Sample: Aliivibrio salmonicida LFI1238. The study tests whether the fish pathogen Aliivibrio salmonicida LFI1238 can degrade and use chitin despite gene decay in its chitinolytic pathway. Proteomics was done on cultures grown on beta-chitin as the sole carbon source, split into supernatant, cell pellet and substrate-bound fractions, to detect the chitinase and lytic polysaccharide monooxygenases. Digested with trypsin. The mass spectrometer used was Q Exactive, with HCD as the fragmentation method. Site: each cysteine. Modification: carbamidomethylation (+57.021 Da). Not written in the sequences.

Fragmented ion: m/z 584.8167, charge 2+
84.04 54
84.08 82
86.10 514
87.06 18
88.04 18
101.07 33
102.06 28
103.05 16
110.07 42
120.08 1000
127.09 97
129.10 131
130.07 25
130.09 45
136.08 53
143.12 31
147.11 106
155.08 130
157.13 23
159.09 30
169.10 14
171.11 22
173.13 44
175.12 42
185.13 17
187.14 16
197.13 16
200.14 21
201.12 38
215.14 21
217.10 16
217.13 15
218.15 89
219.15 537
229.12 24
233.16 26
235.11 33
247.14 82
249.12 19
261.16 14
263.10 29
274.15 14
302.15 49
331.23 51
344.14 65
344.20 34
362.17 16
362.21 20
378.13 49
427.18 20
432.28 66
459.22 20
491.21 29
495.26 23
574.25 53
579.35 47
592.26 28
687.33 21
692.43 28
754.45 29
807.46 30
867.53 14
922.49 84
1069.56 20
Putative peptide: VFDDLFTIAK
Probability correct: 99%
Theoretical neutral mass: 1167.6176 Da | Precursor mass error: +1.1 ppm | Matched intensity: 78% | Bonds covered: 9 of 9 | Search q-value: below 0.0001 | Protein's organism: Aliivibrio salmonicida
Identified fragments:
120.08	imm. F
219.15	a2
86.10	imm. L/I
129.10	y1-H2O
147.11	y1
218.15	y2
922.49	y8
247.14	b2
84.08	imm. K-NH3
432.28	y4
344.14	DDL internal
331.23	y3
378.13	FDD internal
579.35	y5
130.09	y1-NH3
201.12	y2-NH3
344.20	LFT-H2O internal
235.11	FD-CO internal
807.46	y7
491.21	FDDL internal
263.10	FD internal
692.43	y6
233.16	LF-CO internal
229.12	DL internal
157.13	IA-CO internal
215.14	TI internal
200.14	y2-H2O
362.21	LFT internal
1069.56	y9
249.12	FT internal
88.04	imm. D
185.13	IA internal
187.14	TI-CO internal
197.13	TI-H2O internal
362.17	b3
261.16	LF internal